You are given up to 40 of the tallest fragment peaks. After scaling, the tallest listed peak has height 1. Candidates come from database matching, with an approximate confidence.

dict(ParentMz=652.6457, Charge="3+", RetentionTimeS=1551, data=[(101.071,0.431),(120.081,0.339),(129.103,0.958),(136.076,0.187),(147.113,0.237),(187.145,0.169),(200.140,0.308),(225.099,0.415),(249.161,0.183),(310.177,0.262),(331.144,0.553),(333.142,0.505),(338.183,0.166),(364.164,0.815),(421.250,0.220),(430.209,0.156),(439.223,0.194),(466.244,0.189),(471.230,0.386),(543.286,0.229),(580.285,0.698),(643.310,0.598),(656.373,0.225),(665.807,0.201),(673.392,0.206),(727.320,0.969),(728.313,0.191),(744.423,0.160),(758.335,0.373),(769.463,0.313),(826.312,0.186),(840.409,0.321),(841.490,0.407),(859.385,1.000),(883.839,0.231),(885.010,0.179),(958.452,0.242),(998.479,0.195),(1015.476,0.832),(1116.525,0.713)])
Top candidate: SHIQNM[+15.9949]ITGVTDGFEYK (0.99)
Monoisotopic mass: 1954.9095 Da
Error: +3.0 ppm
Bond coverage: 14 of 16
Protein's organism: Methanococcus maripaludis
Order not fixed by the main ion series: S1-H2, G13-F14
Peaks accounted for: y7 (859.39), b6 (727.32), y1-H2O (129.10), y9 (1015.48), b6++ (364.16), y10 (1116.53), b5 (580.29), y5 (643.31), Q immonium (101.07), b2 (225.10), b8++ (471.23), y6 (758.34), F immonium (120.08), b7 (840.41), y2 (310.18), y8 (958.45), y1 (147.11), b9 (998.48), y3 (439.22), b4 (466.24), Y immonium (136.08), b3 (338.18)

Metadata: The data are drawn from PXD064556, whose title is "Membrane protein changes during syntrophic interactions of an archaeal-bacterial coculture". Species in the dataset: Nitratidesulfovibrio vulgaris str. Hildenborough and Methanococcus maripaludis S2. Proteins were cut into peptides with trypsin. The fragmentation method was HCD, and the measurements were made on Orbitrap Exploris 480.